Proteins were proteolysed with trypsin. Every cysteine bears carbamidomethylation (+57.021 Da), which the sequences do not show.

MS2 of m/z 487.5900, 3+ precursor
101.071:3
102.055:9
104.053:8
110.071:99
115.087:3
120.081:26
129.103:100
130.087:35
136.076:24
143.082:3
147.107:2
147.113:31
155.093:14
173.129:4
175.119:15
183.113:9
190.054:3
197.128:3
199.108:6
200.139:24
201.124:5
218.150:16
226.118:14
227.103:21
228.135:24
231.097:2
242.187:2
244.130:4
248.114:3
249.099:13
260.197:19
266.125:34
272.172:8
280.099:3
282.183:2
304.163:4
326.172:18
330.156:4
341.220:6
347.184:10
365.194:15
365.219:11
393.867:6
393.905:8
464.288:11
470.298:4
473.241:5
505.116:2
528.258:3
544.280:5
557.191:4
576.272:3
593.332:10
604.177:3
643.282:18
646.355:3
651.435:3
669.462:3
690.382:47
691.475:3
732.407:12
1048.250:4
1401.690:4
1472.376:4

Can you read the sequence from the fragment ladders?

For precursor m/z 487.5900 and charge 3+: neutral mass 1459.748 Da.

y fragments, read from the C-terminus, starting with one water and one proton (19.018):
y1 147.113: +128.095 = K
y2 218.150: +71.037 = A
y3 365.219: +147.069 = F
y4 464.288: +99.069 = V
y5 593.332: +129.044 = E
y6 690.382: +97.050 = P
Whole peptide (MH+) minus the last y ion: 770.37 = a gap, not read here

Beginning at a proton (1.007), read the b ions from the N-terminus:
b2 266.125: +265.118 = possibly H + Q (order not shown)
b3 365.194: +99.069 = V
b4 528.258: +163.064 = Y
b5 643.282: +115.024 = D

Across the two ladders, b 643.282 to the complement of y 690.382: 128.10 = K

These singly charged ions give only part of the sequence: [265.118]VYDKPEVFAK.

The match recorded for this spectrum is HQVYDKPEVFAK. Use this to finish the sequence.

- HQ: calculated 265.117, observed 265.118
Total: 1459.746 Da calculated, 1459.748 Da from the precursor.

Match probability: 99%
Peak identities: y1+ (147.113), y2+ (218.150), y3+ (365.219), y3++ (183.113), y4+ (464.288), y5+ (593.332), y6+ (690.382), b2+ (266.125), b3+ (365.194), b4+ (528.258), b5+ (643.282), y1-H2O+ (129.103), y1-NH3+ (130.087), y2-H2O+ (200.139), y2-NH3+ (201.124), b2-H2O+ (248.114), b2-NH3+ (249.099), b3-H2O+ (347.184), int. PE-CO (199.108), int. PE (227.103), int. QV (228.135), int. DK (244.130), int. PEV (326.172), int. PEVF (473.241), int. PEVFA (544.280), imm(Q) (101.071), imm(E) (102.055), imm(H) (110.071), imm(F) (120.081), imm(Y) (136.076)